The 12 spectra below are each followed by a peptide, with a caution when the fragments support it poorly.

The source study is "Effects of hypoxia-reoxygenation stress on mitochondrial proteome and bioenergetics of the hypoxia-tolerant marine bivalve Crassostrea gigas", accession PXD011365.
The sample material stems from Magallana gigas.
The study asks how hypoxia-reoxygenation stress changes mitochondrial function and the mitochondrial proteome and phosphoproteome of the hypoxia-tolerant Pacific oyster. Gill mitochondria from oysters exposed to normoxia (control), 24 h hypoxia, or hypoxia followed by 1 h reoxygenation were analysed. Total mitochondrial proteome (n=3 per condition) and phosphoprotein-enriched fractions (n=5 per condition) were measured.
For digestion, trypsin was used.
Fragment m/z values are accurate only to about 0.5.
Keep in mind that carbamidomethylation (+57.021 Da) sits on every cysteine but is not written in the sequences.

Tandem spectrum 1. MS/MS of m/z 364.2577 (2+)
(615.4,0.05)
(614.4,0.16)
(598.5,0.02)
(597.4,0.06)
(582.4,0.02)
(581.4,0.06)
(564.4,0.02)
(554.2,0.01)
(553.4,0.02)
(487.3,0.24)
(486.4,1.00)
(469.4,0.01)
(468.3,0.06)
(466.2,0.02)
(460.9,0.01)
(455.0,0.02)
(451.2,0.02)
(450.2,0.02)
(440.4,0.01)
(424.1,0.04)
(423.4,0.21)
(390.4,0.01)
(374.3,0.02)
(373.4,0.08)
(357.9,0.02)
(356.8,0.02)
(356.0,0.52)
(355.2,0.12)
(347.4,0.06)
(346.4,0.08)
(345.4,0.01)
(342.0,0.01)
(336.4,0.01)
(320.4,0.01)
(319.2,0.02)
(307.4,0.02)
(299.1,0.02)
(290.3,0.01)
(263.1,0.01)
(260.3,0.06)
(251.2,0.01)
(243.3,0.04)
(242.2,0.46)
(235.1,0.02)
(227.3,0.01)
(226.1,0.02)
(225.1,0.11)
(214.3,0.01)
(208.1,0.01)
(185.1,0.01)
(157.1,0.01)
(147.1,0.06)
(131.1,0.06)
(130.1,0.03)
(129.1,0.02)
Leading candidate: unassigned

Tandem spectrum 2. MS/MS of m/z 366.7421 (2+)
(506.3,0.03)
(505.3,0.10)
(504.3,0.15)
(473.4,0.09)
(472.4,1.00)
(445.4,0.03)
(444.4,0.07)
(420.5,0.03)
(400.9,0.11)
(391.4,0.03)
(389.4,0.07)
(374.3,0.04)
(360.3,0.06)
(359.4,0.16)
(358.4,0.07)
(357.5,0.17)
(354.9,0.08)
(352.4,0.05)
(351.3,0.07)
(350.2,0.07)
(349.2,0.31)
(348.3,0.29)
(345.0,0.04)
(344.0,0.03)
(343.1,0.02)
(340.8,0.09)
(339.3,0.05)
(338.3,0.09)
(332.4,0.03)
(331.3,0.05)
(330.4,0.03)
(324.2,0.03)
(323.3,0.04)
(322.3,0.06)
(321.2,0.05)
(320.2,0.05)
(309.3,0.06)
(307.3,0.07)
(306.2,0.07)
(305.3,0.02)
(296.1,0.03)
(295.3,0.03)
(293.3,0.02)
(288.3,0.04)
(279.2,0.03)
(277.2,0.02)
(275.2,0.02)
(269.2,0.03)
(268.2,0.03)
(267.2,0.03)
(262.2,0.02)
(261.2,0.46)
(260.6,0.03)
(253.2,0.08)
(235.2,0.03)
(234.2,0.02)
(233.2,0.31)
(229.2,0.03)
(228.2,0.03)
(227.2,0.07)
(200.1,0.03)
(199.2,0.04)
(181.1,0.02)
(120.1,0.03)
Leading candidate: unassigned

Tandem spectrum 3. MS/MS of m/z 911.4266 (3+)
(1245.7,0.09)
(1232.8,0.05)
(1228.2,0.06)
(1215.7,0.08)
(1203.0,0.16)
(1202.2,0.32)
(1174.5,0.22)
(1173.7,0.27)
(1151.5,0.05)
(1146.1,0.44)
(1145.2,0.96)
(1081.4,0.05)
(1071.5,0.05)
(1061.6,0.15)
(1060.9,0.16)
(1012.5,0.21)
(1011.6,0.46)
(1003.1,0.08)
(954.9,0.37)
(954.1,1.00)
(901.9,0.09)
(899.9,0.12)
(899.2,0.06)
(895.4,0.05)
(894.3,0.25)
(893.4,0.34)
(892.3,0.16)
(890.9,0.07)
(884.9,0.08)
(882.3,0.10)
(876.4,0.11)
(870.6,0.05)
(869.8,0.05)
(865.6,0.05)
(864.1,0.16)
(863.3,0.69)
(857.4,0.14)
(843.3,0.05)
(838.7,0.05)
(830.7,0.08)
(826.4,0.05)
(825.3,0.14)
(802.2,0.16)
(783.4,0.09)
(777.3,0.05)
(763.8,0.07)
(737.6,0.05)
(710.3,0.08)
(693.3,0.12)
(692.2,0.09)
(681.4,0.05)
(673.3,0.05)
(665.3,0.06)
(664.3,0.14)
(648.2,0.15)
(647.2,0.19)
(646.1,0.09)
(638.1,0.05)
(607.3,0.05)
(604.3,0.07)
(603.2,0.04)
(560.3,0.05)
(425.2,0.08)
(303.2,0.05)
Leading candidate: not identified

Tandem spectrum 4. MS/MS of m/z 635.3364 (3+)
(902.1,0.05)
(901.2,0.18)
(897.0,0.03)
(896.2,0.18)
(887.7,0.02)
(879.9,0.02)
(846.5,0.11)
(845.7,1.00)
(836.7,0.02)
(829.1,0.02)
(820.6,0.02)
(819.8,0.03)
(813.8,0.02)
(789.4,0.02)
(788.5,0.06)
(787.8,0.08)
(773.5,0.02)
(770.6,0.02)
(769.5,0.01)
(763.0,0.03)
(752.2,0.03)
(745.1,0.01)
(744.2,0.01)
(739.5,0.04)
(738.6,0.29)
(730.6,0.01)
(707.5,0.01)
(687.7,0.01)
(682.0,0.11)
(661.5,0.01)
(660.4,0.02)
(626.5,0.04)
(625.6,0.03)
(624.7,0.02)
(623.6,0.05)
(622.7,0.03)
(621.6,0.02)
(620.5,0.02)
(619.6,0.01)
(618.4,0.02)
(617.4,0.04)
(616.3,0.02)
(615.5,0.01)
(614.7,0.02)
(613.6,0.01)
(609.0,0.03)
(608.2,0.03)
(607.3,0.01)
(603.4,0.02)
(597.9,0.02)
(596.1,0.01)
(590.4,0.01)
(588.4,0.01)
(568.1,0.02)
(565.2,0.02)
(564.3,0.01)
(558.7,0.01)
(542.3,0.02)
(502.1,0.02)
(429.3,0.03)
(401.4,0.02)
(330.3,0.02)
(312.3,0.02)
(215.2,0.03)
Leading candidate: LTDVINLYLELM[+15.9949]SAHR
Est. probability: 90%
Also possible: none found
PTMs: oxidation on M12
Calculated monoisotopic mass: 1902.9873 Da
Annotation:
845.7 → y14++
738.6 → y12++
896.2 → y15++
682.0 → y11++
617.4 → y5
215.2 → b2
429.3 → b4
618.4 → y5 iso1

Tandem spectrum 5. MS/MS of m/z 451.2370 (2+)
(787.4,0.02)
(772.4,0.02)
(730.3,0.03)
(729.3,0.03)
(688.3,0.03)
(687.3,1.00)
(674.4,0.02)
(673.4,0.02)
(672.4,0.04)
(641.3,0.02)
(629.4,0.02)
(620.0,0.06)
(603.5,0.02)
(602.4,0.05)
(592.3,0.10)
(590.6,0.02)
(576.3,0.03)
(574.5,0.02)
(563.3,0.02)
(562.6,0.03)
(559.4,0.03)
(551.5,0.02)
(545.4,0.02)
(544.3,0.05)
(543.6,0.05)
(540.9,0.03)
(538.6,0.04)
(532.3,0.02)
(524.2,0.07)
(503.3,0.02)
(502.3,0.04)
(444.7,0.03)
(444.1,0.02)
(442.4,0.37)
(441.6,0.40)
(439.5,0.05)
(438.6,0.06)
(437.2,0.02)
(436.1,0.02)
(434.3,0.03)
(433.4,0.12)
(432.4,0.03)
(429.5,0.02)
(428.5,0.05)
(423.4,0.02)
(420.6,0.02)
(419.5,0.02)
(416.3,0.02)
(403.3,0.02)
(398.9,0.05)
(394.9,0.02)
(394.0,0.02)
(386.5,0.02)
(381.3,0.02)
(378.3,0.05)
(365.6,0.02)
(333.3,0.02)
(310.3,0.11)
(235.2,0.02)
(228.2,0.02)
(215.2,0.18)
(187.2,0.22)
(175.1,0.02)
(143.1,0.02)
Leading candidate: not identified

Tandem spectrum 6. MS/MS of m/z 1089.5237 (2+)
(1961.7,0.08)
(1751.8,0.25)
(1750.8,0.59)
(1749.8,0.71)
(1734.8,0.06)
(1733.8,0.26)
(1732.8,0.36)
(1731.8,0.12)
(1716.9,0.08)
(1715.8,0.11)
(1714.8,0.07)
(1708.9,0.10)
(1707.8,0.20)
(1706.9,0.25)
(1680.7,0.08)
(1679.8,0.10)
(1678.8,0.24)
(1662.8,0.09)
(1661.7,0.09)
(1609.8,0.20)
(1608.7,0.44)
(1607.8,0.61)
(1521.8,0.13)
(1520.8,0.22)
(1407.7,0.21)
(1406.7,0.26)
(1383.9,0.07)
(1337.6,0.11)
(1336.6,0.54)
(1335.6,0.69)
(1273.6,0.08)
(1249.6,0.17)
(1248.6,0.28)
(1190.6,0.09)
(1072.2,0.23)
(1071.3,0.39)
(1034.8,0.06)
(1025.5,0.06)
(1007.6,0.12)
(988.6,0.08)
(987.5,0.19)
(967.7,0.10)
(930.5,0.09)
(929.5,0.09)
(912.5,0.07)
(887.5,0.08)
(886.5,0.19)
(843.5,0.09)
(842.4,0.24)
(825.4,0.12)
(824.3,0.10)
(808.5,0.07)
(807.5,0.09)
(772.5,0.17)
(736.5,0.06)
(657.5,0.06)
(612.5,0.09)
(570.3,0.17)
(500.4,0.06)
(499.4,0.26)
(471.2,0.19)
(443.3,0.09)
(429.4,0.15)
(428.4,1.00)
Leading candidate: DQNIVSNASCTTNCLAPLAK selected as M+1
Est. probability: 90%
Also possible: none found
PTMs: only the fixed ones
Calculated monoisotopic mass: 2176.0253 Da
Annotation:
428.4 → y4
1749.8 → b16
1335.6 → y12
1607.8 → y15
1750.8 → b16 iso1
1336.6 → y12 iso1
1608.7 → y15 iso1
1732.8 → b16-NH3
1248.6 → y11
499.4 → y5
1406.7 → y13
1733.8 → b16-NH3 iso1
1706.9 → y16
1678.8 → b15
842.4 → b8
1520.8 → y14
1407.7 → y13 iso1
1707.8 → y16 iso1
987.5 → y9
886.5 → y8
471.2 → b4
570.3 → b5
772.5 → y7
1249.6 → y11 iso1
429.4 → y4 iso1
1521.8 → y14 iso1
1731.8 → b16-H2O
825.4 → b8-NH3
1679.8 → b15 iso1
967.7 → y18++
824.3 → b8-H2O
843.5 → b8 iso1
1661.7 → b15-NH3
612.5 → y6
1190.6 → b11
929.5 → b9
1662.8 → b15-NH3 iso1
443.3 → a4
988.6 → y9 iso1
1273.6 → b12-H2O
887.5 → y8 iso1
912.5 → b9-NH3
657.5 → b6
500.4 → y5 iso1

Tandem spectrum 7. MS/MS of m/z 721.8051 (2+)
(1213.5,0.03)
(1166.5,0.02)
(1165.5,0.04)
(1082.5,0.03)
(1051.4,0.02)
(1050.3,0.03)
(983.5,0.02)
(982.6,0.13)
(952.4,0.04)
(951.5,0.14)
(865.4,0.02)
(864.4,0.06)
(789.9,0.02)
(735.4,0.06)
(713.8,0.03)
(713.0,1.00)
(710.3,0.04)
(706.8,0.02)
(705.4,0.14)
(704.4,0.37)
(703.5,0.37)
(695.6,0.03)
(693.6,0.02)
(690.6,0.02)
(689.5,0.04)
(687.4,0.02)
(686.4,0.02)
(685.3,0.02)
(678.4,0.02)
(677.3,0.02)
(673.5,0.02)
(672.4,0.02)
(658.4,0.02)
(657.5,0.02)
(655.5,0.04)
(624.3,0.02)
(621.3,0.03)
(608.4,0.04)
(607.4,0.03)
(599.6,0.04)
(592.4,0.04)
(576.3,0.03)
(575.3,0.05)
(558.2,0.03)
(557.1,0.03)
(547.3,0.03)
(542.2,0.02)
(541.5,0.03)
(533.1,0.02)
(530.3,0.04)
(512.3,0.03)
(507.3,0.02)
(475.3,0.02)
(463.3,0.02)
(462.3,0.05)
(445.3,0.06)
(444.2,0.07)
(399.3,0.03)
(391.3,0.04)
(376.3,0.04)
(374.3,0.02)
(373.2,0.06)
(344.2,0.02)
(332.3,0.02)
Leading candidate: unknown

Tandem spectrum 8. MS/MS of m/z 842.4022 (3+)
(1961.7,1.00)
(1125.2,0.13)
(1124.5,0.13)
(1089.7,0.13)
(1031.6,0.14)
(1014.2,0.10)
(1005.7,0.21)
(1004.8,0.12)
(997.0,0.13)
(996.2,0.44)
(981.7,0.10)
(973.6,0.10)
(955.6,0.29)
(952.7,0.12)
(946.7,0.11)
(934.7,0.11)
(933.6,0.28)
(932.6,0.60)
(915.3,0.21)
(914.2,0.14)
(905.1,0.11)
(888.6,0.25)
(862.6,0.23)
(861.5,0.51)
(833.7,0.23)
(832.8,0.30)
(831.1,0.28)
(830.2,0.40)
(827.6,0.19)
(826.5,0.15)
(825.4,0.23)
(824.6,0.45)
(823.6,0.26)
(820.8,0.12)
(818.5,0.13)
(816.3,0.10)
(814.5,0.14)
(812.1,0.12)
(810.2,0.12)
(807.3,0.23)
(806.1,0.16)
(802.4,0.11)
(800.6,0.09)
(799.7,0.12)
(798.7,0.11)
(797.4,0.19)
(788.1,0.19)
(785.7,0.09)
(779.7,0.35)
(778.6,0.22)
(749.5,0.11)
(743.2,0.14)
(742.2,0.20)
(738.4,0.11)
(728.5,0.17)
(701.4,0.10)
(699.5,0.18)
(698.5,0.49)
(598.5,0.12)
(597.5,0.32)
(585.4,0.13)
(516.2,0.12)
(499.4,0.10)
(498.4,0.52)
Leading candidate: no confident match

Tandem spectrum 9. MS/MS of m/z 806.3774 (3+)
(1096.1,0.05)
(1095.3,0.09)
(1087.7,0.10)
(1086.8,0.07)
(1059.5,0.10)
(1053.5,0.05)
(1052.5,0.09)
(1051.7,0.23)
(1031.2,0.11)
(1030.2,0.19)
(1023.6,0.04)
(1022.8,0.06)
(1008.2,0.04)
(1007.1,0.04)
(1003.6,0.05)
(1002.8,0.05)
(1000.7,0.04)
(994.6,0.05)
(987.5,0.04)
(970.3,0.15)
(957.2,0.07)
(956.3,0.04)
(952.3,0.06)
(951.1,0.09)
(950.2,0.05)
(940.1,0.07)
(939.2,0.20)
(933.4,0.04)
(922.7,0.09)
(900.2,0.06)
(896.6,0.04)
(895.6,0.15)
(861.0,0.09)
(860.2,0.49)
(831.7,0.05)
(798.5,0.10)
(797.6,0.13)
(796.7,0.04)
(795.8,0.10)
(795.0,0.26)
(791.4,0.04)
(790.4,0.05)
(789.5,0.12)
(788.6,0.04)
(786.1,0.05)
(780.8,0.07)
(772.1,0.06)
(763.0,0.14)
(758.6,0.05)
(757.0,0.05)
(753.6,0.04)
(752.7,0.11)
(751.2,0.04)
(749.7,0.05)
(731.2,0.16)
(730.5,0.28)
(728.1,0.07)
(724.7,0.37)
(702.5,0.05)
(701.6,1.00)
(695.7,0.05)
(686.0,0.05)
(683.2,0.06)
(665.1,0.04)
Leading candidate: VEEENTVSSVSSLSSSTGSSQSTK
Est. probability: 35%
Also possible: none found
Annotation:
724.7 → b14++
1095.3 → y22++

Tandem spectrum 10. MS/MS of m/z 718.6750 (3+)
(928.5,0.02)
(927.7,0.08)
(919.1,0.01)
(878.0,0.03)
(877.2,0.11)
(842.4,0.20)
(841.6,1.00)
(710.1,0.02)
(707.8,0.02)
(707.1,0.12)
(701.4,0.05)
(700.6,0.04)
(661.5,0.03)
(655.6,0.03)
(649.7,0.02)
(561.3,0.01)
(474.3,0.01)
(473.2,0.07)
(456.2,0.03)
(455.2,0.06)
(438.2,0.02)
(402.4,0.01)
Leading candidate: none found

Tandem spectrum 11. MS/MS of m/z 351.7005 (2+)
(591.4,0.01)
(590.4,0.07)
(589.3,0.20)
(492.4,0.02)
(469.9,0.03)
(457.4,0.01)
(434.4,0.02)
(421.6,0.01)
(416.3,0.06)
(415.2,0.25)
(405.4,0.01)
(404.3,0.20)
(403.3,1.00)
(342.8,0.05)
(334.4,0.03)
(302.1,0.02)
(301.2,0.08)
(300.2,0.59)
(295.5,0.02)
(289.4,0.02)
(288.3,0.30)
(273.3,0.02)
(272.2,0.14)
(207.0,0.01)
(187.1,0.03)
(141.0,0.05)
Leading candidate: none found

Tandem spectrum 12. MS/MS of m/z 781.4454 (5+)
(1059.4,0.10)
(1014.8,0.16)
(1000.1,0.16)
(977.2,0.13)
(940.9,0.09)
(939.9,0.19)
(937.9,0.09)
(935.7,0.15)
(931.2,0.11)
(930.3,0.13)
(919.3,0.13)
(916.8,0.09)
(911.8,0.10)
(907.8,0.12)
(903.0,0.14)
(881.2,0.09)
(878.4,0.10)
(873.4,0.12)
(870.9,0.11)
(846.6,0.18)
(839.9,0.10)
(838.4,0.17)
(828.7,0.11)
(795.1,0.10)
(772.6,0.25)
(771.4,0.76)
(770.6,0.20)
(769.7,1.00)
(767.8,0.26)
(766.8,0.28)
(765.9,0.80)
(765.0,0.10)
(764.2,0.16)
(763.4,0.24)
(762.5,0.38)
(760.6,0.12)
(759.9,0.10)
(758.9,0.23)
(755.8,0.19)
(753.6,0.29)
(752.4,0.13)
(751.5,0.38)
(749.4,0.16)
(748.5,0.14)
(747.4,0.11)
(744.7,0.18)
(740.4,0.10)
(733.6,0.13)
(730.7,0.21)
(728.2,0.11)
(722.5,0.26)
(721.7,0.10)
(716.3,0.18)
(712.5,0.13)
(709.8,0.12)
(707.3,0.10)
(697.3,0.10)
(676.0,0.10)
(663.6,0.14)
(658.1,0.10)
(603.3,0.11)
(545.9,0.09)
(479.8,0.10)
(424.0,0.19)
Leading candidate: not identified